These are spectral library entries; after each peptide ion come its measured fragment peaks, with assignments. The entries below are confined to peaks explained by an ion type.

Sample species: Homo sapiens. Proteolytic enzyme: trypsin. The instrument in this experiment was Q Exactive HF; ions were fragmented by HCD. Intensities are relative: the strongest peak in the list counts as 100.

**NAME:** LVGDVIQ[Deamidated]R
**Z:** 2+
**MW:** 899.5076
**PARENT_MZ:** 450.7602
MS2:
	175.119: 9 (y1)
	185.165: 60 (a2)
	213.160: 12 (b2)
	272.124: 5 (VGD internal)
	286.151: 1 (y2-18)
	287.135: 2 (y2-17)
	304.161: 1 (y2)
	385.208: 3 (b4)
	400.219: 2 (y3-17)
	417.247: 4 (y3)
	516.315: 21 (y4)
	631.343: 5 (y5)
	670.354: 1 (y6-18)
	671.340: 2 (y6-17)
	688.364: 100 (y6)
	787.432: 19 (y7)
Posterior probability: 99%